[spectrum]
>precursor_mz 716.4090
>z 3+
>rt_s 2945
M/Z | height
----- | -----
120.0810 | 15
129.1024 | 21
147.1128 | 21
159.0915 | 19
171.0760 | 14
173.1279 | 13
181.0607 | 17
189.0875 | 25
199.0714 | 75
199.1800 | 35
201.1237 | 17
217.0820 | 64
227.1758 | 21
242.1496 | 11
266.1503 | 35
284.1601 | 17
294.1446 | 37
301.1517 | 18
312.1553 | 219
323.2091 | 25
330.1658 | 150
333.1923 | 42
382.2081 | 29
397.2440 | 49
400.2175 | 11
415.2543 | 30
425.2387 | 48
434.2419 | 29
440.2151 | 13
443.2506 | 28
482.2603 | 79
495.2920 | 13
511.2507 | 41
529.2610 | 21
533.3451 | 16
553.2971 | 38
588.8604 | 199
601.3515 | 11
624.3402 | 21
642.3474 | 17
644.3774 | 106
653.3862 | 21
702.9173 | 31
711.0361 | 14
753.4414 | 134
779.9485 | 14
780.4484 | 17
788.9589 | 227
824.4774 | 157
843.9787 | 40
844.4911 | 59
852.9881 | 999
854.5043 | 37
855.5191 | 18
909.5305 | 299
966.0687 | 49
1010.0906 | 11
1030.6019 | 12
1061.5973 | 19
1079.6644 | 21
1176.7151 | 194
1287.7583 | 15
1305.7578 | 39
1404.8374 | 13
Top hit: ESLLGAATVEPPKPIPLTWK (near certain)
Formula: C101H163N23O28 | Mass error: +0.6 ppm | Explained intensity: 88% | Bond coverage: 14 of 19 | Measured neutral mass: 2146.205 Da | Residues whose order the peaks leave open: E1-S2, P12-I15, P16-L17
Peak assignments: y1-H2O 129.1024, y1 147.1128, imm. W 159.0915, int. SL-CO 173.1279, a2 189.0875, b2-H2O 199.0714, int. LL-CO 199.1800, int. SL 201.1237, b2 217.0820, int. LL 227.1758, int. LGA 242.1496, int. GAAT 301.1517, b3-H2O 312.1553, int. PPK 323.2091, b3 330.1658, y2 333.1923, a4 415.2543, b4-H2O 425.2387, y3 434.2419, b4 443.2506, b5-H2O 482.2603, int. PPKPI 533.3451, b6-H2O 553.2971, y10(2+) 588.8604, b7-H2O 624.3402, b7 642.3474, y5 644.3774, y11(2+) 653.3862, y12(2+) 702.9173, y13(2+) 753.4414, y14-H2O(2+) 779.9485, y14-NH3(2+) 780.4484, y14(2+) 788.9589, y15(2+) 824.4774, y16-H2O(2+) 843.9787, y16(2+) 852.9881, y17(2+) 909.5305, y18(2+) 966.0687, y9 1079.6644, y10 1176.7151, y11-H2O 1287.7583, y11 1305.7578, y12 1404.8374

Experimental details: Sample details: run type: standard. Tandem mass spectra were obtained by HCD. The sample consists of synthetic peptides.